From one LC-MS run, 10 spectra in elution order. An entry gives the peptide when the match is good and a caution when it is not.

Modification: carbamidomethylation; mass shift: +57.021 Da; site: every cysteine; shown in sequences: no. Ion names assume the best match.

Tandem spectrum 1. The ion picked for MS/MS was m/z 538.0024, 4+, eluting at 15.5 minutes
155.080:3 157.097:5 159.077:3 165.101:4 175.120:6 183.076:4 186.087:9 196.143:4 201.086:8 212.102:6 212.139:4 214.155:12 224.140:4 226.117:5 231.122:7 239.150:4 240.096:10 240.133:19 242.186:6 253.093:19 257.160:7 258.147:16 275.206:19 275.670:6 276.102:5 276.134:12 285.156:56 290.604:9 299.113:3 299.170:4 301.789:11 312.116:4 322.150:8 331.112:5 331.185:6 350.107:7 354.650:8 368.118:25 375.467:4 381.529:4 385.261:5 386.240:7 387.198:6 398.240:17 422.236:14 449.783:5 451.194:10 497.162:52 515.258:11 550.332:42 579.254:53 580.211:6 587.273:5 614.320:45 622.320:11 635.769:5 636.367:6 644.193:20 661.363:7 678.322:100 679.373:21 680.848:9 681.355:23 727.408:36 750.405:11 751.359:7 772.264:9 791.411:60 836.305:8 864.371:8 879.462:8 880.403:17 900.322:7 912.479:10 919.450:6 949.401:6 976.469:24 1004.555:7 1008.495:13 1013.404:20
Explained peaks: 275.21 = y2, 550.33 = y4, 275.67 = y4++, 679.37 = y5, 750.41 = y6, 879.46 = y7, 1008.50 = y8, 253.09 = b2, 368.12 = b3, 497.16 = b4, 644.19 = b5, 772.26 = b6, 900.32 = b7, 1013.40 = b8, 635.77 = b10++, 386.24 = y3-NH3, 661.36 = y5-H2O, 331.19 = y5-H2O++, 680.85 = y11-NH3++, 350.11 = b3-H2O, 949.40 = b8-CH4SO
Ranked matches:
1) HDDEM(ox)QQLKEEAEFQKK | firm
Mods: oxidation on M5
Matched intensity: 29%
Residues whose order the peaks leave open: H1-D2, F14-Q15
Apparently also in the isolation window: VGQIVQEM(ox)R/2 at m/z 538.28, with 157.10 = b2, 175.12 = y1, 285.16 = b3, 322.15 = y2, 398.24 = b4, 451.19 = y3, 579.25 = y4, 678.32 = y5

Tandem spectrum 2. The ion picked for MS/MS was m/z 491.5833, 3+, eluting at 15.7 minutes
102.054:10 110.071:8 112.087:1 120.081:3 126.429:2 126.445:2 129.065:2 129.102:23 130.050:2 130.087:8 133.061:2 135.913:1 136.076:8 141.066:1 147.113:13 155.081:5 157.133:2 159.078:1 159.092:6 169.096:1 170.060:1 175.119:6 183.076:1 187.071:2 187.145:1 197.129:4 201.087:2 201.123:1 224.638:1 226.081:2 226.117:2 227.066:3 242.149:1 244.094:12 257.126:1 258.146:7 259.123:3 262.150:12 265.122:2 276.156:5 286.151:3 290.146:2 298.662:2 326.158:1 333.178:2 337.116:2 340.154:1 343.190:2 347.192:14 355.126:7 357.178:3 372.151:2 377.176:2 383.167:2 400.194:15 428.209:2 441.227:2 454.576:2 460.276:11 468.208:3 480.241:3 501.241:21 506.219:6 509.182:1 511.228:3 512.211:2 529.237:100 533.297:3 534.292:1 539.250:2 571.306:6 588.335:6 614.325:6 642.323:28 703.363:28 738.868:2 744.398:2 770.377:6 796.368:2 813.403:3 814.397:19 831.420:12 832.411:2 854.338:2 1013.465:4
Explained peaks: 147.11 = y1, 276.16 = y2, 347.19 = y3, 460.28 = y4, 588.34 = y5, 703.36 = y6, 831.42 = y7, 286.15 = b2, 400.19 = b3, 529.24 = b4, 265.12 = b4++, 642.32 = b5, 770.38 = b6, 1013.47 = b8, 129.10 = y1-H2O, 130.09 = y1-NH3, 258.15 = y2-H2O, 571.31 = y5-NH3, 813.40 = y7-H2O, 814.40 = y7-NH3, 383.17 = b3-NH3, 511.23 = b4-H2O, 512.21 = b4-NH3, 377.18 = b6-NH3++, 501.24 = a4, 614.33 = a5, 183.08 = internal-AE-H2O, 201.09 = internal-AE, 226.08 = internal-EN-H2O, 242.15 = internal-LQ, 244.09 = internal-EN, 357.18 = internal-NEL, 372.15 = internal-QDQ, 102.05 = immonium E, 112.09 = immonium R-NH3
Ranked matches:
1) RENELQDQIAEK | firm
Mods: none
Matched intensity: 74%
Residues whose order the peaks leave open: R1-E2

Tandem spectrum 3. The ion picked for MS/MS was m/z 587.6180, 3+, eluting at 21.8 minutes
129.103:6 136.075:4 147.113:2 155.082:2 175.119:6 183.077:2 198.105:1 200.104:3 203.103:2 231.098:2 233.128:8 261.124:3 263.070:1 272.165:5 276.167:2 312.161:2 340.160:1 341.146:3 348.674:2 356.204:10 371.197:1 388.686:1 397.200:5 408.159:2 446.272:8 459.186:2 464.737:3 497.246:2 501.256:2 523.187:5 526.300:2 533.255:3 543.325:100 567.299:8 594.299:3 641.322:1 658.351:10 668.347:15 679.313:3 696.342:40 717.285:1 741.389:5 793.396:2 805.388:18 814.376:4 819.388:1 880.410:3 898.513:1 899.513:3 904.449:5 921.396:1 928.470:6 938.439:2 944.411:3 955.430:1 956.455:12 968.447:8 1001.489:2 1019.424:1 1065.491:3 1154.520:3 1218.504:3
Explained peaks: 175.12 = y1, 276.17 = y2, 446.27 = y4, 543.33 = y5, 272.17 = y5++, 658.35 = y6, 805.39 = y7, 968.45 = y8, 1065.49 = y9, 533.26 = y9++, 200.10 = b2, 356.20 = b3, 567.30 = b5, 696.34 = b6, 348.67 = b6++, 793.40 = b7, 397.20 = b7++, 956.46 = b8, 526.30 = y5-NH3, 641.32 = y6-NH3, 741.39 = y7-CH4SO, 904.45 = y8-CH4SO, 501.26 = y9-CH4SO++, 183.08 = b2-NH3, 679.31 = b6-NH3, 340.16 = b6-NH3++, 388.69 = b7-NH3++, 938.44 = b8-H2O, 1154.52 = b10-CH4SO, 668.35 = a6, 155.08 = internal-PG, 233.13 = internal-PY-CO, 261.12 = internal-PY, 263.07 = internal-M(ox)D, 341.15 = internal-PNE, 408.16 = internal-PYM(ox), 497.25 = internal-RPNE, 523.19 = internal-PYM(ox)D, 136.08 = immonium Y
Ranked matches:
1) AQRPNEPYM(ox)DPGLTR | firm
Mods: oxidation on M9
Matched intensity: 85%
Residues whose order the peaks leave open: A1-Q2, P4-N5, G12-L13

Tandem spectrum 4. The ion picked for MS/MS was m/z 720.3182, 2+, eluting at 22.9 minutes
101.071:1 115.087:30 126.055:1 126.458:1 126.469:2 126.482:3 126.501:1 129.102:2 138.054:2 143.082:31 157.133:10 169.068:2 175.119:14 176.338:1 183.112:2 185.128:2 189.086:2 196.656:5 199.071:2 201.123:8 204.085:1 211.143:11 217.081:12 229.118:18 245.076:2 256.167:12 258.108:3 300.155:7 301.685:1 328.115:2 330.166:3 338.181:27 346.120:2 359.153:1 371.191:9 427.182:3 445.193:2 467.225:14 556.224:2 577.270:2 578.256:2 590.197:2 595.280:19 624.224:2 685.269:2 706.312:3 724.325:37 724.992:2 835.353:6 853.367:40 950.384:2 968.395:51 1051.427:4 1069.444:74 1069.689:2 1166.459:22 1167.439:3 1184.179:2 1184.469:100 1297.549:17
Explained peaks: 175.12 = y1, 338.18 = y2, 467.23 = y3, 595.28 = y4, 724.33 = y5, 853.37 = y6, 427.18 = y6++, 968.40 = y7, 1069.44 = y8, 1184.47 = y9, 1297.55 = y10, 143.08 = b2, 256.17 = b3, 371.19 = b4, 577.27 = y4-H2O, 578.26 = y4-NH3, 706.31 = y5-H2O, 835.35 = y6-H2O, 950.38 = y7-H2O, 1051.43 = y8-H2O, 1166.46 = y9-H2O, 1167.44 = y9-NH3, 115.09 = a2, 157.13 = internal-AL-CO, 185.13 = internal-AL, 189.09 = internal-DT-CO, 199.07 = internal-DT-H2O, 201.12 = internal-LD-CO, 217.08 = internal-DT, 229.12 = internal-LD, 245.08 = internal-DE, 258.11 = internal-EQ, 300.16 = internal-ALD, 330.17 = internal-LDT, 445.19 = internal-LDTD, 101.07 = immonium Q
Ranked matches:
1) AALDTDEEQEYR | firm
Mods: none
Matched intensity: 92%
Residues whose order the peaks leave open: none

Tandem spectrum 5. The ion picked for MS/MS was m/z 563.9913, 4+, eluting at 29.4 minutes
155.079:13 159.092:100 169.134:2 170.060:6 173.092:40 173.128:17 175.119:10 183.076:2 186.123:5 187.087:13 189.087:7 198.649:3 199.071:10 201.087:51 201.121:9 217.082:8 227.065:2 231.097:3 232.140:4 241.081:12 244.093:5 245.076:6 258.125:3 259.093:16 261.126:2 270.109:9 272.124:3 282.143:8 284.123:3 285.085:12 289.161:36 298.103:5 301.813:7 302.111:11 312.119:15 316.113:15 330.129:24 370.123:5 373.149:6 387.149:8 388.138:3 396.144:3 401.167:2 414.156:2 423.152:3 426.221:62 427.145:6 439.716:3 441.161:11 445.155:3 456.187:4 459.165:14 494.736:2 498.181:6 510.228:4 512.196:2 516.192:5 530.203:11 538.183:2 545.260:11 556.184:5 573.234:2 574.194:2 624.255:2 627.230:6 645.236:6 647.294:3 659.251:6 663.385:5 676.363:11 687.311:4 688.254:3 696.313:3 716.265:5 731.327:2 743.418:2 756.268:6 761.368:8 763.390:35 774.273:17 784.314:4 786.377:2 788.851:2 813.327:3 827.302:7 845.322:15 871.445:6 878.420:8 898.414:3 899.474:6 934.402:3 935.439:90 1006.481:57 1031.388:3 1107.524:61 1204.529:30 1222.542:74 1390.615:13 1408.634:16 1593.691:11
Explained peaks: 175.12 = y1, 232.14 = y2, 289.16 = y3, 426.22 = y4, 282.14 = y5++, 676.36 = y6, 763.39 = y7, 878.42 = y8, 439.72 = y8++, 935.44 = y9, 1006.48 = y10, 1107.52 = y11, 1222.54 = y12, 1408.63 = y13, 201.09 = b2, 330.13 = b3, 459.17 = b4, 530.20 = b5, 659.25 = b6, 774.27 = b7, 845.32 = b8, 1031.39 = b9, 494.74 = y10-H2O++, 545.26 = y11-H2O++, 1204.53 = y12-H2O, 1390.62 = y13-H2O, 696.31 = y13-NH3++, 731.33 = y14-H2O++, 788.85 = y15-H2O++, 183.08 = b2-H2O, 312.12 = b3-H2O, 441.16 = b4-H2O, 512.20 = b5-H2O, 756.27 = b7-H2O, 827.30 = b8-H2O, 173.09 = a2, 173.13 = internal-SI-CO, 189.09 = internal-DT-CO, 199.07 = internal-DT-H2O, 201.12 = internal-SI, 217.08 = internal-DT, 227.07 = internal-ED-H2O, 231.10 = internal-EE-CO, 241.08 = internal-EE-H2O, 244.09 = internal-AGD, 245.08 = internal-ED, 258.13 = internal-AW, 259.09 = internal-EE, 298.10 = internal-AED-H2O, 302.11 = internal-WD, 316.11 = internal-AED, 373.15 = internal-DAW, 387.15 = internal-AEDA, 445.16 = internal-EAED, 159.09 = immonium W
Ranked matches:
1) AEEEAEDAWDTAGDSIHHGGR | firm
Mods: none
Matched intensity: 82%
Residues whose order the peaks leave open: A1-E2

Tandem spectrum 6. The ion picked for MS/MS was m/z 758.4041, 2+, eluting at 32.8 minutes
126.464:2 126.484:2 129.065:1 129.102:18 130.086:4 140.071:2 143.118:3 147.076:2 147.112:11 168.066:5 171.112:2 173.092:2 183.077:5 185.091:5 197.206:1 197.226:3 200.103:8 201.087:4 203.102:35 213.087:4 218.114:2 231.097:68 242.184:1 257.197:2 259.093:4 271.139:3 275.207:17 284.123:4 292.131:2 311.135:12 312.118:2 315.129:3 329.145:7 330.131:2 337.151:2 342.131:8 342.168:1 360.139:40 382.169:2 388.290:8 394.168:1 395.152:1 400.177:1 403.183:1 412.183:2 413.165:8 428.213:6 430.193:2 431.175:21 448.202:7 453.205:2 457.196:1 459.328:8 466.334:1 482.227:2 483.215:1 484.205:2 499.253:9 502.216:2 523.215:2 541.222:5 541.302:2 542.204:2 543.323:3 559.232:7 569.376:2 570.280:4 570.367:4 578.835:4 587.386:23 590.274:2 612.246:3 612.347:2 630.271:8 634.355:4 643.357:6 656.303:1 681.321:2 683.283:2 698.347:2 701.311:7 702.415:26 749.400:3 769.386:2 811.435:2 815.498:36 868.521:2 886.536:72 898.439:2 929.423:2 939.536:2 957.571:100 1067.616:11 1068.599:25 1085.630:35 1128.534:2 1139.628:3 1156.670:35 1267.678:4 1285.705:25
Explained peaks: 147.11 = y1, 275.21 = y2, 388.29 = y3, 459.33 = y4, 587.39 = y5, 702.42 = y6, 815.50 = y7, 886.54 = y8, 957.57 = y9, 1085.63 = y10, 543.32 = y10++, 1156.67 = y11, 578.84 = y11++, 1285.71 = y12, 643.36 = y12++, 231.10 = b2, 360.14 = b3, 431.18 = b4, 559.23 = b5, 630.27 = b6, 701.31 = b7, 929.42 = b9, 129.10 = y1-H2O, 130.09 = y1-NH3, 257.20 = y2-H2O, 570.37 = y5-NH3, 868.52 = y8-H2O, 1067.62 = y10-H2O, 1068.60 = y10-NH3, 1139.63 = y11-NH3, 634.36 = y12-H2O++, 213.09 = b2-H2O, 342.13 = b3-H2O, 413.17 = b4-H2O, 541.22 = b5-H2O, 542.20 = b5-NH3, 203.10 = a2, 403.18 = a4, 749.40 = precursor-H2O++, 173.09 = internal-EA-CO, 183.08 = internal-EA-H2O, 200.10 = internal-AQ, 201.09 = internal-EA, 242.18 = internal-LK, 259.09 = internal-EE, 271.14 = internal-AQA, 311.14 = internal-EAQ-H2O, 312.12 = internal-EEA-H2O, 315.13 = internal-DQA, 329.15 = internal-EAQ, 330.13 = internal-EEA, 428.21 = internal-ALDQ
Ranked matches:
1) TEEAQAALDQALKK | firm
Mods: none
Matched intensity: 87%
Residues whose order the peaks leave open: T1-E2

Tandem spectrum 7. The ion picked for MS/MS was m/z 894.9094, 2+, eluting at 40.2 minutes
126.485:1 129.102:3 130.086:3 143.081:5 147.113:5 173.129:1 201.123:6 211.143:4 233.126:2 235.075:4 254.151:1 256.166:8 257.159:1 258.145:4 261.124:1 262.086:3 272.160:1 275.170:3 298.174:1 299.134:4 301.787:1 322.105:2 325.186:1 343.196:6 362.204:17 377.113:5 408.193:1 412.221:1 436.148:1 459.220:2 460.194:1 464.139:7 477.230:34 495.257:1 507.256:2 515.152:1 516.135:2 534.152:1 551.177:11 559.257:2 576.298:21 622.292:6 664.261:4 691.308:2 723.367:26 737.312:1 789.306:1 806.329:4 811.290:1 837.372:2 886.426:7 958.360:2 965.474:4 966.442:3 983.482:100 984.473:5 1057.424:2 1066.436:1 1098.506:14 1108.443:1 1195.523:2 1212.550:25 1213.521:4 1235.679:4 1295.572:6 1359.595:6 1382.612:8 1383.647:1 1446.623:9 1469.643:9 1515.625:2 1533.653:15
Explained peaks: 147.11 = y1, 275.17 = y2, 362.20 = y3, 477.23 = y4, 576.30 = y5, 723.37 = y6, 886.43 = y7, 983.48 = y8, 1098.51 = y9, 1212.55 = y10, 1359.60 = y11, 1446.62 = y12, 1533.65 = y13, 143.08 = b2, 256.17 = b3, 343.20 = b4, 691.31 = b7, 806.33 = b8, 1213.52 = b11, 129.10 = y1-H2O, 130.09 = y1-NH3, 257.16 = y2-H2O, 258.15 = y2-NH3, 459.22 = y4-H2O, 965.47 = y8-H2O, 325.19 = b4-H2O, 412.22 = b5-H2O, 559.26 = b6-H2O, 789.31 = b8-NH3, 1295.57 = b12-NH3, 173.13 = internal-IS-CO, 201.12 = internal-IS, 233.13 = internal-PY-CO, 235.08 = internal-SM(ox), 254.15 = internal-AIS-H2O, 261.12 = internal-PY, 262.09 = internal-M(ox)N, 272.16 = internal-AIS, 322.11 = internal-SSM(ox), 377.11 = internal-M(ox)ND, 408.19 = internal-PYF, 436.15 = internal-SSM(ox)N
Ranked matches:
1) AAISSM(ox)NDPYFVDSQK | firm
Mods: oxidation on M6
Matched intensity: 80%
Residues whose order the peaks leave open: none

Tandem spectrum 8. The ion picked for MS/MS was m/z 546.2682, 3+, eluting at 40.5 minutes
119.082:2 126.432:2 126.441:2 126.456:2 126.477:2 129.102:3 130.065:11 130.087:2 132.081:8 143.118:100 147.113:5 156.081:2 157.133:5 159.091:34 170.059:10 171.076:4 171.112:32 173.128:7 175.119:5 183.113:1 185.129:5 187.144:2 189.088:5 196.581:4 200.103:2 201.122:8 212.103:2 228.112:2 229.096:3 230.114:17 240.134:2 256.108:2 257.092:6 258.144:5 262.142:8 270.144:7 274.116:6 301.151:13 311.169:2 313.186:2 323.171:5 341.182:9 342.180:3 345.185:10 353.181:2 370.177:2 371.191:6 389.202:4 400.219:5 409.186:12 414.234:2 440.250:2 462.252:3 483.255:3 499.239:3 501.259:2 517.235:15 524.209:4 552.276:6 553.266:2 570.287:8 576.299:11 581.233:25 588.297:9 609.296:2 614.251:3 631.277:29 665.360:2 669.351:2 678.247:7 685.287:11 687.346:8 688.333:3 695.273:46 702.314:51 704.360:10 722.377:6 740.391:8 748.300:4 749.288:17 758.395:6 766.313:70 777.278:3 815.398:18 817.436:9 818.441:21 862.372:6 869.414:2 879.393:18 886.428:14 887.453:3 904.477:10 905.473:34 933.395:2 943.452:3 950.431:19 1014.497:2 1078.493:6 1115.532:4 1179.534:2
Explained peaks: 175.12 = y1, 409.19 = y3, 524.21 = y4, 581.23 = y5, 695.27 = y6, 766.31 = y7, 879.39 = y8, 950.43 = y9, 1078.49 = y10, 1179.53 = y11, 171.11 = b2, 258.14 = b3, 758.40 = b8, 345.19 = y3-CH4SO, 196.58 = y3-NH3++, 517.24 = y5-CH4SO, 631.28 = y6-CH4SO, 678.25 = y6-NH3, 702.31 = y7-CH4SO, 748.30 = y7-H2O, 749.29 = y7-NH3, 815.40 = y8-CH4SO, 862.37 = y8-NH3, 1014.50 = y10-CH4SO, 240.13 = b3-H2O, 341.18 = b4-H2O, 440.25 = b5-H2O, 669.35 = b7-H2O, 740.39 = b8-H2O, 143.12 = a2, 157.13 = internal-AI-CO, 171.08 = internal-ST-H2O, 173.13 = internal-IS-CO, 183.11 = internal-IS-H2O, 185.13 = internal-AI, 189.09 = internal-ST, 200.10 = internal-QA, 201.12 = internal-IS, 212.10 = internal-TQ-H2O, 230.11 = internal-TQ, 301.15 = internal-TQA, 313.19 = internal-QAI, 389.20 = internal-STVT, 400.22 = internal-VTQA, 414.23 = internal-TQAI
Ranked matches:
1) GISTVTQAIANGDM(ox)SR | firm
Mods: oxidation on M14
Matched intensity: 65%
Residues whose order the peaks leave open: G1-I2, T4-V5, M14-S15
Apparently also in the isolation window: WSLQNSLDK/2 at m/z 545.78, with 147.11 = y1, 274.12 = b2, 462.25 = y4, 576.30 = y5, 704.36 = y6, 817.44 = y7, 904.48 = y8

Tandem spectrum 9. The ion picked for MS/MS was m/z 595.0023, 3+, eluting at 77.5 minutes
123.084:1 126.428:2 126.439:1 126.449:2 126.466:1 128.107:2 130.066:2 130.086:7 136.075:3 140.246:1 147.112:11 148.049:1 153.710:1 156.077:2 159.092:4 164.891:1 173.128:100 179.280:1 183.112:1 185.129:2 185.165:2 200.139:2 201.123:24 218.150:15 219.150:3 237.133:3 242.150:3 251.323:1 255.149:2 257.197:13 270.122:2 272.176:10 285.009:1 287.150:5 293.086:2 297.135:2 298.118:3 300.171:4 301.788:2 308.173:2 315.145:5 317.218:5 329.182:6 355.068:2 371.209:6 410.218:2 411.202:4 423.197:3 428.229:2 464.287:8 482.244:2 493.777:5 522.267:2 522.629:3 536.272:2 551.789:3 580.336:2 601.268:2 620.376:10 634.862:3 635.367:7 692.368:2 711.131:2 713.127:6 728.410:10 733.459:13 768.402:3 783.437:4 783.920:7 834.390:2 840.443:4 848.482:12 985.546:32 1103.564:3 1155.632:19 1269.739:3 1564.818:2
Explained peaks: 147.11 = y1, 218.15 = y2, 317.22 = y3, 464.29 = y4, 620.38 = y6, 733.46 = y7, 848.48 = y8, 985.55 = y9, 201.12 = b2, 329.18 = b3, 130.09 = y1-NH3, 200.14 = y2-H2O, 183.11 = b2-H2O, 173.13 = a2, 185.13 = internal-IA, 237.13 = internal-VH, 242.15 = internal-LQ, 272.18 = internal-WI-CO, 287.15 = internal-QW-CO, 300.17 = internal-WI, 308.17 = internal-AVH, 315.15 = internal-QW, 371.21 = internal-WIA, 423.20 = internal-AVHD, 428.23 = internal-LQW, 159.09 = immonium W
Ranked matches:
1) SLQWIAVHDIGVFVAK | firm
Mods: none
Matched intensity: 65%
Residues whose order the peaks leave open: S1-L2, W4-V7, G11-V12

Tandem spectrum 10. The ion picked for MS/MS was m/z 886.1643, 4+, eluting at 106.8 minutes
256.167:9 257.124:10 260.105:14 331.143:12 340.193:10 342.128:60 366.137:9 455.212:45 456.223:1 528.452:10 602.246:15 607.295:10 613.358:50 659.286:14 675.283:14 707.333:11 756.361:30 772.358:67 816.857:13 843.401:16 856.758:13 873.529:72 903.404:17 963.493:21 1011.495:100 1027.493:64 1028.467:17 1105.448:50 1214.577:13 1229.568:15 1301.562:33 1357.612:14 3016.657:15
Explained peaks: 675.28 = y5, 1027.49 = y9, 1357.61 = y12, 342.13 = b3, 455.21 = b4, 602.25 = b5, 772.36 = b7, 1105.45 = b10, 1301.56 = b12, 963.49 = y9-CH4SO, 257.12 = internal-QQ, 260.11 = internal-MQ, 331.14 = internal-MQA, 456.22 = internal-PVMQ
Ranked matches:
1) DPEIM(ox)GIMSDPVMQAILQQAQSDPAALSEHM(ox)R | fair
2) DPEIMGIM(ox)SDPVMQAILQQAQSDPAALSEHM(ox)R | speculative

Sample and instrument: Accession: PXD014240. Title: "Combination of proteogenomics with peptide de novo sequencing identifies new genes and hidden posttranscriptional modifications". The sample is from Sordaria macrospora. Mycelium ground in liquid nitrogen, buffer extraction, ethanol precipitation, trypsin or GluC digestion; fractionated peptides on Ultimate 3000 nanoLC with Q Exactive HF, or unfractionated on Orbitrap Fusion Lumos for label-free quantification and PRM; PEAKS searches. Sample conditions: strain: R19027 (wild type); genotype: wild type; genome: PRJNA391581; material: mycelium; time: 7 days; medium: BMM liquid medium; method: trypsin digestion, pH 8. Peptides were produced with trypsin as the protease.